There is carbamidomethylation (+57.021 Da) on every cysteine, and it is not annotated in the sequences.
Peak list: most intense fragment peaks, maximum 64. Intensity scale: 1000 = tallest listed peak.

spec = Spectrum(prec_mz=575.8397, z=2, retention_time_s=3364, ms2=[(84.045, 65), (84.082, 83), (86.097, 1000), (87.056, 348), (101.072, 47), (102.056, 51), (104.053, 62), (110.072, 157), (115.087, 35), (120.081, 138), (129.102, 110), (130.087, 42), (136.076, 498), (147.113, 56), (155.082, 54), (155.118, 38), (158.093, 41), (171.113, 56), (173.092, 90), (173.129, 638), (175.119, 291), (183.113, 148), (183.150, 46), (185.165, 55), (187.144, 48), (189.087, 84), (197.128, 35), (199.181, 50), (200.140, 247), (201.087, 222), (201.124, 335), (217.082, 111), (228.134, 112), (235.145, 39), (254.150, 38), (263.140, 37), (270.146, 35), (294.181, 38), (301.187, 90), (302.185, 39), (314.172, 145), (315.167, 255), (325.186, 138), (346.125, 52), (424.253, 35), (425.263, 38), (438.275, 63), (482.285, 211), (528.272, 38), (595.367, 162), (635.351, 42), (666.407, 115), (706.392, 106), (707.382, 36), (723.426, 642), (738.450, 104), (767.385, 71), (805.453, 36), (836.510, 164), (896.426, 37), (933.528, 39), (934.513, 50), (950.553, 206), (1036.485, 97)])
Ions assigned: 86.097 = imm. L/I, 87.056 = imm. N, 110.072 = imm. H, 158.093 = y1-NH3, 171.113 = internal LG, 173.129 = a2, 175.119 = y1, 183.113 = b2-H2O, 200.140 = internal LN-CO, 201.124 = b2, 228.134 = internal LN, 315.167 = b3, 425.263 = y3, 482.285 = y4, 595.367 = y5, 666.407 = y6, 723.426 = y7, 836.510 = y8, 933.528 = y9-NH3, 950.553 = y9
Proposed sequence: SLNLGAIGHLR (almost certain)
Modified residues: none
Precursor mass error: +2.6 ppm
Bonds covered: 8 of 10
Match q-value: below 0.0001
Neutral mass: 1149.665 Da
Residues whose order the peaks leave open: S1-L2, H9-L10

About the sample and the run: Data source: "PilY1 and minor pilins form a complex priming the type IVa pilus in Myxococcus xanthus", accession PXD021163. Organism(s): Myxococcus xanthus DK 1622. The sample: strain: DK1622 derivative. The protease here was trypsin. Note that the instrument was Q Exactive.